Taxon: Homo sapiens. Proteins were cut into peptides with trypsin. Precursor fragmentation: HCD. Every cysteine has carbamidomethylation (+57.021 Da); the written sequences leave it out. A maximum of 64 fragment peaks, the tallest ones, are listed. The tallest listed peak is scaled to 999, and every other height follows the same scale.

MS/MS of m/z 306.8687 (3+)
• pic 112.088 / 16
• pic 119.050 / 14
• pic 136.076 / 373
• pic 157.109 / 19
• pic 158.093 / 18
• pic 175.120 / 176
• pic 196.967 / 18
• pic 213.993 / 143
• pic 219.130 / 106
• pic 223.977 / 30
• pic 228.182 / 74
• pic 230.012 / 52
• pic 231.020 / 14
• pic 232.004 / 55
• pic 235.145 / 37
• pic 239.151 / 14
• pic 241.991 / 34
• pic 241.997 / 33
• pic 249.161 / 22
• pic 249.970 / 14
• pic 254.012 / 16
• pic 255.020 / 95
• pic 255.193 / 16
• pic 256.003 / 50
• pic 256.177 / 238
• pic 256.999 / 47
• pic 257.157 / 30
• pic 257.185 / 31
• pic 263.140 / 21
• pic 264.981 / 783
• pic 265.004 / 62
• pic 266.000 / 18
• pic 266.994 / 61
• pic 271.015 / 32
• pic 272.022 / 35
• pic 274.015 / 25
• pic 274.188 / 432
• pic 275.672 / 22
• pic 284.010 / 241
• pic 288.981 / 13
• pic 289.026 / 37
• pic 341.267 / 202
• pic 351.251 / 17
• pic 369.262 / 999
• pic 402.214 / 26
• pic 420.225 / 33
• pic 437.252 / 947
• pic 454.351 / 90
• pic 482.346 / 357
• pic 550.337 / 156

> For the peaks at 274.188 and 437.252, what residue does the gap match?
Gap 163.064: tyrosine (Y), residue mass 163.063.

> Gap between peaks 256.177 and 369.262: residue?
Measured gap 113.085 versus residue mass 113.084: a match to leucine or isoleucine (L/I).

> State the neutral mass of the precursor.
In daltons, 917.584, from (m/z − 1.00728) × 3.

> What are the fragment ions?
112.088	immonium R-NH3
136.076	immonium Y
157.109	y1-H2O
158.093	y1-NH3
175.120	y1
219.130	y3++
228.182	a2
235.145	internal YV-CO
239.151	b2-NH3
256.177	b2
263.140	internal YV
274.188	y2
275.672	y4++
341.267	a3
351.251	b3-H2O
369.262	b3
420.225	y3-NH3
437.252	y3
454.351	a4
482.346	b4
550.337	y4

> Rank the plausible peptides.
* RVLLYVR | 0.99